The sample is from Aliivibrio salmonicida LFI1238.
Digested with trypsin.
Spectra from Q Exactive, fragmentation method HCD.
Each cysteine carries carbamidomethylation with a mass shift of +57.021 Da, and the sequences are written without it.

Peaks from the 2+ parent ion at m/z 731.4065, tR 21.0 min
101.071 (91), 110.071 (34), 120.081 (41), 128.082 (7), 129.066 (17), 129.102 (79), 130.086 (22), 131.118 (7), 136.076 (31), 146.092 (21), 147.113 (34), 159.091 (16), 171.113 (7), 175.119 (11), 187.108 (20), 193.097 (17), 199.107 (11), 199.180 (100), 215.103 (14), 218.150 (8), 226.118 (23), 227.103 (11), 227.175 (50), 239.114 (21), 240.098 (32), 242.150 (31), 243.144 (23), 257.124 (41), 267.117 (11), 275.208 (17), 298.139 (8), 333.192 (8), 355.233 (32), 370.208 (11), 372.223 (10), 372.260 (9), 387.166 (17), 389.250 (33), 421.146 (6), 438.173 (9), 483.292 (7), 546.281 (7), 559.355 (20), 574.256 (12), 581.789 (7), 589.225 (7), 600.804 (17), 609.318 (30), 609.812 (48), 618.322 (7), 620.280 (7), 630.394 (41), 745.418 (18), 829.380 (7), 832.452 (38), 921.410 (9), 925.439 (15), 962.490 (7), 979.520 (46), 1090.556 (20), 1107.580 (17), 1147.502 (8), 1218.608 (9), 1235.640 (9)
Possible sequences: {"LLQQFSDAGINKK": "99%"}
Theoretical neutral mass: 1460.7987 Da | Explained intensity: 68% | Protein match: Translation initiation factor IF-2 (infB, B6ENE2) | Location: 20-32 | Taxon: Aliivibrio salmonicida | Stretches of unproven order: G9-I10
Ions assigned:
mz,ion
101.071,immonium Q
120.081,immonium F
129.066,internal AG
129.102,y1-H2O
130.086,y1-NH3
147.113,y1
171.113,internal GI
199.180,a2
227.175,b2
242.150,internal LQ
243.144,internal NK
257.124,internal QQ
275.208,y2
355.233,b3
370.208,internal LQQ
372.223,y3-NH3
389.250,y3
483.292,b4
559.355,y5
609.318,y11-H2O++
609.812,y11-NH3++
618.322,y11++
630.394,y6
745.418,y7
832.452,y8
962.490,y9-NH3
979.520,y9
1090.556,y10-NH3
1107.580,y10
1218.608,y11-NH3
1235.640,y11